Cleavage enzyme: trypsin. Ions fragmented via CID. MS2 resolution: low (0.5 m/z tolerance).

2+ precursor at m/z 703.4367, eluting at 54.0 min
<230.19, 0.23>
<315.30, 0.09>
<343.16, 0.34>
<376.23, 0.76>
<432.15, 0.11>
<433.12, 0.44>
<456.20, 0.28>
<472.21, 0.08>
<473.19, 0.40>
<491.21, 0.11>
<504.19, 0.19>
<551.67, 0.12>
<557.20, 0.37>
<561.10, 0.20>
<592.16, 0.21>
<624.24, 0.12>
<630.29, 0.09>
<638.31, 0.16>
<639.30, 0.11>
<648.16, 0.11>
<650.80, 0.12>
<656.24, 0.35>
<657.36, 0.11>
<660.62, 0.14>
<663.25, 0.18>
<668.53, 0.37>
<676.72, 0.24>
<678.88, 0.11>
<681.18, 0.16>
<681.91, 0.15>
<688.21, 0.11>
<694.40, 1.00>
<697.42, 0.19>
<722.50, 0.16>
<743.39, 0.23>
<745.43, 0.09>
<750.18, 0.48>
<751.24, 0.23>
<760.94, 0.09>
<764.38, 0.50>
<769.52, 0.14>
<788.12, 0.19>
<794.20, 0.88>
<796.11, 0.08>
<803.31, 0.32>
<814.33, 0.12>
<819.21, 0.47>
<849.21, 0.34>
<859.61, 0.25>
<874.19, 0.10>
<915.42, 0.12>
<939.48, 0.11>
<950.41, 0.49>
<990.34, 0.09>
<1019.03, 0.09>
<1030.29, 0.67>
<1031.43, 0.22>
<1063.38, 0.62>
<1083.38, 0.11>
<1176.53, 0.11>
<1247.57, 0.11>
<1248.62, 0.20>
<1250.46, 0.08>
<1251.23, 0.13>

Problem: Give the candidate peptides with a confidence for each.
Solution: (tmt)-ILTVSATDK(tmt)
Match confidence: 0.85
Other contenders: (tmt)-IITVSATDK(tmt) [0.15]
Mass alone cannot separate the I and L versions.

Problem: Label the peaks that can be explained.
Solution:
precursor-H2O++: 694.40
y1: 376.23
b8: 1030.29
y8: 1063.38
y7: 950.41
y5: 750.18
b3: 557.20
b4: 656.24
b1: 343.16
y6: 849.21
b2: 456.20
b5: 743.39
y5 13C: 751.24
b8 13C: 1031.43
y3: 592.16
y4: 663.25
b4-H2O: 638.31
b6: 814.33
b7: 915.42
y2: 491.21
b4 13C: 657.36

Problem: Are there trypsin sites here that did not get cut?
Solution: None.